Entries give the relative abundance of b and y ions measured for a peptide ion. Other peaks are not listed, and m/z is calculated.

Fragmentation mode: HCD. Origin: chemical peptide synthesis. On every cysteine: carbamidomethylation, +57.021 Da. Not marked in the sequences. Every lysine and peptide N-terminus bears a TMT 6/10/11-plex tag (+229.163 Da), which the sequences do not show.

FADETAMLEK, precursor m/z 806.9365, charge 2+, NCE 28
376.276: 57 "y1"
377.239: 33 "b1"
448.276: 24 "b2"
505.318: 27 "y2"
563.303: 100 "b3"
618.402: 23 "y3"
692.345: 26 "b4"
749.443: 23 "y4"
793.393: 19 "b5"
820.480: 20 "y5"
864.430: 22 "b6"
921.528: 23 "y6"
995.471: 19 "b7"
1050.570: 55 "y7"
1108.555: 14 "b8"
1165.597: 13 "y8"
1236.634: 23 "y9"
1237.597: 28 "b9"

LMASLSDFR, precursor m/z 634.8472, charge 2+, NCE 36
175.119: 13 "y1"
322.187: 100 "y2"
343.254: 14 "b1"
474.295: 10 "b2"
545.332: 9 "b3"
632.364: 13 "b4"
724.362: 2 "y6"
745.448: 6 "b5"
795.400: 4 "y7"
832.480: 6 "b6"
926.440: 9 "y8"
947.507: 46 "b7"
1094.575: 2 "b8"

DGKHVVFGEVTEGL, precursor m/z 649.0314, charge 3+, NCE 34
132.102: 23 "y1"
189.123: 24 "y2"
318.166: 2 "y3"
345.197: 10 "b1"
380.242: 3 "b3++"
419.214: 2 "y4"
448.771: 44 "b4++"
498.306: 61 "b5++"
547.840: 69 "b6++"
621.374: 25 "b7++"
649.885: 31 "b8++"
714.406: 100 "b9++"
759.477: 1 "b3"
763.940: 22 "b10++"
814.464: 5 "b11++"
878.985: 4 "b12++"
896.535: 2 "b4"
907.496: 2 "b13++"

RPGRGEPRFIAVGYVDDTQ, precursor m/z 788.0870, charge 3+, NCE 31
147.076: 100 "y1"
248.124: 43 "y2"
348.727: 15 "b4++"
377.238: 11 "b5++"
386.271: 24 "b1"
441.759: 85 "b6++"
478.178: 4 "y4"
540.346: 4 "b3"
568.336: 9 "b8++"
698.412: 7 "b10++"
733.931: 7 "b11++"
753.468: 4 "b5"
811.976: 17 "b13++"
882.511: 7 "b6"
893.507: 24 "b14++"
943.042: 13 "b15++"
988.995: 11 "y18++"
1000.555: 26 "b16++"
1058.068: 11 "b17++"
1480.743: 11 "y13"

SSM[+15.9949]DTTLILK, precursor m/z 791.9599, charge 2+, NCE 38
317.202: 42 "b1"
376.276: 100 "y1"
404.234: 27 "b2"
489.360: 85 "y2"
551.270: 3 "b3"
602.444: 39 "y3"
666.297: 14 "b4"
715.528: 25 "y4"
767.344: 4 "b5"
816.576: 24 "y5"
868.392: 6 "b6"
917.623: 17 "y6"
981.476: 8 "b7"
1032.650: 8 "y7"
1094.560: 5 "b8"
1207.644: 3 "b9"

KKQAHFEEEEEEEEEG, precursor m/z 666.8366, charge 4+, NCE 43
205.082: 8 "y2"
294.218: 3 "b1++"
358.253: 2 "b3+++"
381.932: 11 "b4+++"
427.618: 79 "b5+++"
472.847: 7 "b2++"
476.641: 41 "b6+++"
519.655: 100 "b7+++"
536.876: 22 "b3++"
562.670: 99 "b8+++"
572.394: 31 "b4++"
587.428: 6 "b1"
605.684: 85 "b9+++"
640.924: 61 "b5++"
648.698: 59 "b10+++"
691.712: 27 "b11+++"
714.458: 14 "b6++"
734.726: 6 "b12+++"
778.979: 28 "b7++"
843.501: 22 "b8++"
908.022: 21 "b9++"
944.686: 2 "b2"
972.543: 15 "b10++"
1037.065: 9 "b11++"
1072.745: 2 "b3"
1101.586: 2 "b12++"
1143.782: 2 "b4"

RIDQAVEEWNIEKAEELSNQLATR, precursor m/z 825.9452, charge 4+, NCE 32
175.119: 8 "y1"
307.695: 100 "b3++"
371.724: 8 "b4++"
407.243: 17 "b5++"
456.777: 25 "b6++"
521.298: 25 "b7++"
585.819: 42 "b8++"
678.859: 17 "b9++"
690.718: 8 "b13+++"
735.881: 33 "b10++"
789.421: 17 "y7"
792.423: 8 "b11++"
794.946: 17 "y12++"
800.425: 8 "b16+++"
859.468: 25 "y13++"
902.505: 8 "y8"
916.010: 17 "y14++"
973.031: 25 "y15++"
1031.548: 8 "y9"
1066.071: 8 "y16++"
1130.592: 8 "y17++"
1170.632: 8 "b8"

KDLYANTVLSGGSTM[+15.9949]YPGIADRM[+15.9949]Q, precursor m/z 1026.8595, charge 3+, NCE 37
147.076: 2 "y1"
294.112: 1 "y2"
294.218: 2 "b1++"
351.731: 47 "b2++"
408.273: 16 "b3++"
450.213: 9 "y3"
452.221: 4 "y8++"
489.805: 28 "b4++"
525.323: 28 "b5++"
565.240: 3 "y4"
582.345: 82 "b6++"
587.428: 7 "b1"
632.869: 100 "b7++"
636.277: 8 "y5"
682.403: 38 "b8++"
702.455: 14 "b2"
738.945: 15 "b9++"
749.361: 1 "y6"
782.461: 5 "b10++"
806.383: 4 "y7"
810.972: 1 "b11++"
815.539: 5 "b3"
882.998: 2 "b13++"
903.435: 15 "y8"
978.602: 6 "b4"
1049.640: 5 "b5"
1066.499: 3 "y9"
1163.682: 7 "b6"
1264.730: 5 "b7"
1363.799: 4 "b8"